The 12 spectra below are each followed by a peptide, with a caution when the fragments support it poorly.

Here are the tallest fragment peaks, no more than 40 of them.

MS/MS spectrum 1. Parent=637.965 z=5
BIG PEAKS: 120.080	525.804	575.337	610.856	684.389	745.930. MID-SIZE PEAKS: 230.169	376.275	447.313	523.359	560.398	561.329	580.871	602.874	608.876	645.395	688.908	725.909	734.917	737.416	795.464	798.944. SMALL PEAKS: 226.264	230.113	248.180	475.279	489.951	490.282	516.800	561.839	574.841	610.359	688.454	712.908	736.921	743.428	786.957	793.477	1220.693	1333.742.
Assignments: 376.28 (y(1) +K[TMT6plex]), 447.31 (y(2) +A), 560.40 (y(3) +L), 688.45 (y(5) +GA), 523.36 (y(6) 2+ +K[TMT6plex]), 580.87 (y(7) 2+ +D), 645.40 (y(8) 2+ +E), 688.91 (y(9) 2+ +S), 745.93 (y(10) 2+ +N), 795.46 (y(11) 2+ +V), 475.28 (b(4) 2+), 525.80 (b(5) 2+ +T), 575.34 (b(6) 2+ +V), 1220.69 (b(7) +A), 610.86 (b(7) 2+), 684.39 (b(8) 2+ +F), 734.92 (b(9) 2+ +T), 798.94 (b(10) 2+ +Q), 736.92 (y(10)-H2O 2+), 737.42 (y(10)-NH3 2+), 786.96 (y(11)-NH3 2+), 516.80 (b(5)-H2O 2+), 725.91 (b(9)-H2O 2+), 230.11 (TQ internal), 120.08 (Imm-F), 230.17 (intact tag)
Matches:
  [TMT6plex]-K[TMT6plex]TC[Carbamidomethyl]TTVAFTQVNSEDK[TMT6plex]GALAK[TMT6plex] (prob. 99%)
PTMs: a TMT 6/10/11-plex tag on the N-terminus, a TMT 6/10/11-plex tag on K1, carbamidomethylation on C3, a TMT 6/10/11-plex tag on K16 and a TMT 6/10/11-plex tag on K21
Share of listed intensity explained: 82%
Residues whose order the peaks leave open: K1-T4, G17-A18

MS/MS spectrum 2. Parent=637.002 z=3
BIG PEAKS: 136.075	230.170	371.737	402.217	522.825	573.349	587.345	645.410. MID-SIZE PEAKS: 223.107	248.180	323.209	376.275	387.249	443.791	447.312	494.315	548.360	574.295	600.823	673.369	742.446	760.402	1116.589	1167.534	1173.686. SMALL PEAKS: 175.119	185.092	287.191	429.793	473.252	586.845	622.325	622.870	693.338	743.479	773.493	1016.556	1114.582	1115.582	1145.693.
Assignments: 376.28 (y(1) +K[TMT6plex]), 447.31 (y(2) +A), 548.36 (y(3) +T), 645.41 (y(4) +P), 323.21 (y(4) 2+), 371.74 (y(5) 2+ +P), 287.19 (b(1) +[TMT6plex]-G), 402.22 (b(2) +D), 473.25 (b(3) +A), 673.37 (b(5) +TV), 760.40 (b(6) +S), 1167.53 (b(9) +YED), 136.08 (Imm-Y), 230.17 (intact tag)
Matches:
  [TMT6plex]-GDATVSYEDPPTAK[TMT6plex] (prob. 99%)
PTMs: a TMT 6/10/11-plex tag on the N-terminus and a TMT 6/10/11-plex tag on K14
Share of listed intensity explained: 43%
Residues whose order the peaks leave open: T4-V5, Y7-D9

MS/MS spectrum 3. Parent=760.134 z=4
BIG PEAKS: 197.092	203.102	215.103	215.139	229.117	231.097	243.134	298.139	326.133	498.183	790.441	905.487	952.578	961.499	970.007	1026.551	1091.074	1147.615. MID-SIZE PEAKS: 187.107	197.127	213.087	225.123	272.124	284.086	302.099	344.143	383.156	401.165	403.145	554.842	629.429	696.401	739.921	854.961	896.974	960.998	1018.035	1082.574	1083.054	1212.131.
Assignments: 629.43 (y(3) +K[TMT6plex]PR), 952.58 (y(6) +PPE), 554.84 (y(7) 2+ +R), 696.40 (y(10) 2+ +GPE), 739.92 (y(11) 2+ +S), 790.44 (y(12) 2+ +T), 854.96 (y(13) 2+ +E), 905.49 (y(14) 2+ +T), 970.01 (y(15) 2+ +E), 1026.55 (y(16) 2+ +L), 1091.07 (y(17) 2+ +E), 1147.62 (y(18) 2+ +L), 1212.13 (y(19) 2+ +E), 215.10 (b(2) +[Acetyl]-AT), 344.14 (b(3) +E), 401.17 (b(4) +G), 896.97 (y(14)-NH3 2+), 961.00 (y(15)-H2O 2+), 961.50 (y(15)-NH3 2+), 1018.04 (y(16)-NH3 2+), 197.09 (b(2)-H2O), 326.13 (b(3)-H2O), 383.16 (b(4)-H2O), 498.18 (b(5)-H2O), 187.11 (a(2)), 203.10 (TE-CO internal), 213.09 (TE-H2O internal), 215.14 (EL-CO internal), 225.12 (EL-H2O internal), 229.12 (VE internal), 231.10 (TE internal), 243.13 (EL internal), 272.12 (GDV internal), 284.09 (EGD-H2O internal), 302.10 (EGD internal), 403.15 (TEGD internal)
Matches:
  [Acetyl]-ATEGDVELELETETSGPERPPEK[TMT6plex]PR (prob. 99%)
PTMs: acetylation on the N-terminus and a TMT 6/10/11-plex tag on K23
Share of listed intensity explained: 93%
Residues whose order the peaks leave open: A1-T2, D5-V6, G16-E18, P20-E22, K23-R25

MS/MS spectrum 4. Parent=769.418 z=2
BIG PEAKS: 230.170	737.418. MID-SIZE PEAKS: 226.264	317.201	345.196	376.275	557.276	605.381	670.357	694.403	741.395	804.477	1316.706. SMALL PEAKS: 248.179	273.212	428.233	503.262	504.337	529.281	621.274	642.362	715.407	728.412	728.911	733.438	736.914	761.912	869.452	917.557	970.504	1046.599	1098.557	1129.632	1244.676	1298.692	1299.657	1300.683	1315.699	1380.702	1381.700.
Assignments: 376.28 (y(1) +K[TMT6plex]), 504.34 (y(2) +Q), 605.38 (y(3) +T), 733.44 (y(4) +Q), 804.48 (y(5) +A), 917.56 (y(6) +I), 1046.60 (y(7) +E), 345.20 (b(1) +[TMT6plex]-D), 621.27 (b(3) +M[Oxidation]E), 1129.63 (y(8)-CH4SO), 428.23 (b(2)-CH4SO), 557.28 (b(3)-CH4SO), 670.36 (b(4)-CH4SO), 741.40 (b(5)-CH4SO), 869.45 (b(6)-CH4SO), 970.50 (b(7)-CH4SO), 1098.56 (b(8)-CH4SO), 317.20 (a(1)), 737.42 (parent-CH4SO 2+), 230.17 (intact tag)
Matches:
  [TMT6plex]-DM[Oxidation]EIAQTQK[TMT6plex] (prob. 99%)
PTMs: a TMT 6/10/11-plex tag on the N-terminus, oxidation on M2 and a TMT 6/10/11-plex tag on K9
Share of listed intensity explained: 71%
Residues whose order the peaks leave open: none

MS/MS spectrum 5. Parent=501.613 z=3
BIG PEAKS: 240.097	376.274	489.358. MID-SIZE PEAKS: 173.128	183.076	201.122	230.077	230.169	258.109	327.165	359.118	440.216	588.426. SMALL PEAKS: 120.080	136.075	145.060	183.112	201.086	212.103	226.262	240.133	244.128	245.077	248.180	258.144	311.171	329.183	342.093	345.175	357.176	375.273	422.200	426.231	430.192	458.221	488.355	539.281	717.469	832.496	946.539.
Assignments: 376.27 (y(1) +K[TMT6plex]), 489.36 (y(2) +I), 588.43 (y(3) +V), 717.47 (y(4) +E), 832.50 (y(5) +D), 946.54 (y(6) +N), 201.09 (b(2) +[Acetyl]-AS), 258.11 (b(3) +G), 357.18 (b(4) +V), 458.22 (b(5) +T), 183.08 (b(2)-H2O), 240.10 (b(3)-H2O), 440.22 (b(5)-H2O), 539.28 (b(6)-H2O), 329.18 (a(4)), 145.06 (SG internal), 173.13 (VT-CO internal), 183.11 (VT-H2O internal), 201.12 (VT internal), 230.08 (ND internal), 240.13 (GVT-H2O internal), 244.13 (SGV internal), 245.08 (DE internal), 258.14 (GVT internal), 345.18 (SGVT internal), 359.12 (NDE internal), 430.19 (TVND internal), 230.17 (intact tag)
Matches:
  [Acetyl]-ASGVTVNDEVIK[TMT6plex] (prob. 99%)
PTMs: acetylation on the N-terminus and a TMT 6/10/11-plex tag on K12
Share of listed intensity explained: 88%
Residues whose order the peaks leave open: A1-S2

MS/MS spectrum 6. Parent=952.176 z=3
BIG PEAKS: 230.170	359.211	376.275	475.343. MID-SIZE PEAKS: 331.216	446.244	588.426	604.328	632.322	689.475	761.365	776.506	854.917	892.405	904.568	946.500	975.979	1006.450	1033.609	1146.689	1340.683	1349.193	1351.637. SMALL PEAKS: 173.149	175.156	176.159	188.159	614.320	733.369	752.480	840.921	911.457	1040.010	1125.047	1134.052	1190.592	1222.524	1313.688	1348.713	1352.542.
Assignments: 376.28 (y(1) +K[TMT6plex]), 475.34 (y(2) +V), 588.43 (y(3) +I), 689.48 (y(4) +T), 776.51 (y(5) +S), 904.57 (y(6) +Q), 1033.61 (y(7) +E), 1146.69 (y(8) +L), 752.48 (y(9) 2+ +K[TMT6plex]), 359.21 (b(1) +[TMT6plex]-E), 446.24 (b(2) +S), 632.32 (b(3) +W), 761.37 (b(4) +E), 892.41 (b(5) +M), 1006.45 (b(6) +N), 1222.52 (b(8) +SE), 854.92 (b(10) 2+ +EK[TMT6plex]), 911.46 (b(11) 2+ +L), 975.98 (b(12) 2+ +E), 1040.01 (b(13) 2+ +Q), 1134.05 (b(15) 2+ +ST), 1190.59 (b(16) 2+ +I), 1125.05 (b(15)-H2O 2+), 331.22 (a(1)), 604.33 (a(3)), 733.37 (a(4)), 946.50 (parent-NH3 3+), 230.17 (intact tag)
Matches:
  [TMT6plex]-ESWEMNSEEK[TMT6plex]LEQSTIVK[TMT6plex] (prob. 99%)
PTMs: a TMT 6/10/11-plex tag on the N-terminus, a TMT 6/10/11-plex tag on K10 and a TMT 6/10/11-plex tag on K18
Share of listed intensity explained: 82%
Residues whose order the peaks leave open: S7-E8

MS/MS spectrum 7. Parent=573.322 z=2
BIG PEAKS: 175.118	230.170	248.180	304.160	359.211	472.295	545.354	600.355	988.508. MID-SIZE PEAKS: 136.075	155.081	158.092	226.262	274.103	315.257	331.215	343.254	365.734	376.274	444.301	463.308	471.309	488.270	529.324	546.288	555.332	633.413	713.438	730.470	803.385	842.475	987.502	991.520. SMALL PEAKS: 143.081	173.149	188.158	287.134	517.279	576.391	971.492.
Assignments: 175.12 (y(1) +R), 304.16 (y(2) +E), 546.29 (y(4) +LE), 803.39 (y(6) +QE), 343.25 (b(1) +[TMT6plex]-I), 471.31 (b(2) +Q), 600.36 (b(3) +E), 713.44 (b(4) +L), 842.48 (b(5) +E), 158.09 (y(1)-NH3), 287.13 (y(2)-NH3), 315.26 (a(1)), 230.17 (intact tag)
Matches:
  [TMT6plex]-IQELEER (prob. 45%)
  [TMT6plex]-LQELEER (prob. 45%)
I/L variants: identical fragment masses.

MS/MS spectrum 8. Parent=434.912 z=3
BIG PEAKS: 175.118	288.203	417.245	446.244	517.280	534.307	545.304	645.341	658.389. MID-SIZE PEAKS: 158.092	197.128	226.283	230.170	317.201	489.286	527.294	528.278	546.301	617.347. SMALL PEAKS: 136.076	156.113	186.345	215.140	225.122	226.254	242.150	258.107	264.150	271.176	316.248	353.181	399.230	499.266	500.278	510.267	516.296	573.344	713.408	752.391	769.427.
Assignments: 175.12 (y(1) +R), 288.20 (y(2) +I), 417.25 (y(3) +E), 545.30 (y(4) +Q), 658.39 (y(5) +L), 317.20 (b(1) +[TMT6plex]-S), 446.24 (b(2) +E), 517.28 (b(3) +A), 645.34 (b(4) +Q), 158.09 (y(1)-NH3), 271.18 (y(2)-NH3), 399.23 (y(3)-H2O), 527.29 (y(4)-H2O), 528.28 (y(4)-NH3), 264.15 (y(4)-H2O 2+), 499.27 (b(3)-H2O), 489.29 (a(3)), 617.35 (a(4)), 242.15 (QL internal), 258.11 (QE internal), 230.17 (intact tag)
Matches:
  [TMT6plex]-SEAQLQEIR (prob. 99%)
PTMs: a TMT 6/10/11-plex tag on the N-terminus
Share of listed intensity explained: 79%
Residues whose order the peaks leave open: none

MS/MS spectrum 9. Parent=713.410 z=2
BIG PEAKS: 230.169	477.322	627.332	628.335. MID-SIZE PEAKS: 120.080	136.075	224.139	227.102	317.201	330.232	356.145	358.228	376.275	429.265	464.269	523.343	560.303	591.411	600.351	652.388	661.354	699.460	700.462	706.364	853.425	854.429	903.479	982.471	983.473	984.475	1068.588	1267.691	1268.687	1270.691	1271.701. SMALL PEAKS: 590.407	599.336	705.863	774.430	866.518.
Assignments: 376.28 (y(1) +K[TMT6plex]), 523.34 (y(2) +F), 652.39 (y(3) +E), 866.52 (y(5) +TL), 1068.59 (y(7) +AM), 358.23 (b(1) +[TMT6plex]-Q), 429.27 (b(2) +A), 560.30 (b(3) +M), 661.35 (b(4) +T), 774.43 (b(5) +L), 903.48 (b(6) +E), 330.23 (a(1)), 120.08 (Imm-F), 230.17 (intact tag)
Matches:
  [TMT6plex]-QAMTLEFK[TMT6plex] (prob. 99%)
PTMs: a TMT 6/10/11-plex tag on the N-terminus and a TMT 6/10/11-plex tag on K8
Share of listed intensity explained: 39%
Residues whose order the peaks leave open: none

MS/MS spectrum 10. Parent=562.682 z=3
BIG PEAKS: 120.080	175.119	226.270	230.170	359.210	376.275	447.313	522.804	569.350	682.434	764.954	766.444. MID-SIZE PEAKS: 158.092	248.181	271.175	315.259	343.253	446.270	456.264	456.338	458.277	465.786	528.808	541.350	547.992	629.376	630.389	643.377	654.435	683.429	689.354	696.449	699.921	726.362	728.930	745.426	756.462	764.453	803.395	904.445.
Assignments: 175.12 (y(1) +R), 756.46 (y(6)), 343.25 (b(1) +[TMT6plex]-L), 458.28 (b(2) +D), 465.79 (b(4) 2+ +K[TMT6plex]D), 522.80 (b(5) 2+ +N), 643.38 (b(7) 2+ +LQ), 699.92 (b(8) 2+ +I), 158.09 (y(1)-NH3), 271.18 (y(2)-NH3), 315.26 (a(1)), 230.17 (intact tag)
Matches:
  [TMT6plex]-LDK[TMT6plex]DNLQILR (prob. 99%)
PTMs: a TMT 6/10/11-plex tag on the N-terminus and a TMT 6/10/11-plex tag on K3
Share of listed intensity explained: 35%
Residues whose order the peaks leave open: K3-D4, L6-Q7

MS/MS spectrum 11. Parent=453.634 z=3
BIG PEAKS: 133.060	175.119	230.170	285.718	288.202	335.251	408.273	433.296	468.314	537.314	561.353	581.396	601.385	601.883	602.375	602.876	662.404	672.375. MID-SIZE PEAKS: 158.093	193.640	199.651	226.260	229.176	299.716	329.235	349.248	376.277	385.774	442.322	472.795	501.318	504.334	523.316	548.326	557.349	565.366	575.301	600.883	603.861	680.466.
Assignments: 376.28 (y(1) +K[TMT6plex]), 433.30 (y(2) +G), 504.33 (y(3) +A), 561.35 (y(4) +G), 662.40 (y(5) +T), 193.64 (b(1) 2+ +[TMT6plex]-R), 299.72 (b(3) 2+ +VL), 349.25 (b(4) 2+ +V), 468.31 (b(2)-NH3), 581.40 (b(3)-NH3), 680.47 (b(4)-NH3), 230.17 (intact tag)
Matches:
  [TMT6plex]-RVLVTGAGK[TMT6plex] (prob. 99%)
PTMs: a TMT 6/10/11-plex tag on the N-terminus and a TMT 6/10/11-plex tag on K9
Share of listed intensity explained: 39%
Residues whose order the peaks leave open: V2-L3

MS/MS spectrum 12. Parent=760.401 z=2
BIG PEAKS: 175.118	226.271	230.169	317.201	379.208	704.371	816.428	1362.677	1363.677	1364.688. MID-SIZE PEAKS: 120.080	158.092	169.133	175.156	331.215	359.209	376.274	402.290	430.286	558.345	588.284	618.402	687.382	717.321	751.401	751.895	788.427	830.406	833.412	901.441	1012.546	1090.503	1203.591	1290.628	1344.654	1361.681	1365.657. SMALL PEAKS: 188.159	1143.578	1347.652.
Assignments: 175.12 (y(1) +R), 379.21 (y(3) +GF), 704.37 (y(6) +PVE), 833.41 (y(7) +E), 1090.50 (y(9) +QE), 1203.59 (y(10) +L), 317.20 (b(1) +[TMT6plex]-S), 430.29 (b(2) +L), 558.35 (b(3) +Q), 687.38 (b(4) +E), 816.43 (b(5) +E), 1012.55 (b(7) +PV), 158.09 (y(1)-NH3), 402.29 (a(2)), 788.43 (a(5)), 751.40 (parent-H2O 2+), 751.90 (parent-NH3 2+), 120.08 (Imm-F), 230.17 (intact tag)
Matches:
  [TMT6plex]-SLQEEPVEGFR (prob. 99%)
PTMs: a TMT 6/10/11-plex tag on the N-terminus
Share of listed intensity explained: 52%
Residues whose order the peaks leave open: P6-V7, G9-F10

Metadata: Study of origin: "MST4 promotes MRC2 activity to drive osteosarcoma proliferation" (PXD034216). Organism of origin: Homo sapiens. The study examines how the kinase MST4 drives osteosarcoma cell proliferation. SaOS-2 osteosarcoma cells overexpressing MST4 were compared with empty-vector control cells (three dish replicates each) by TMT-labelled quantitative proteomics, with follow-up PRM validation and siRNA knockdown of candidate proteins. Sample conditions: strain: SaOS-2; material: osteosarcoma cells; tmt mix: MST4 overexpression and empty vector control, three replicates each. Cleaved with trypsin. Tandem mass spectra were obtained on Orbitrap Fusion by means of HCD fragmentation.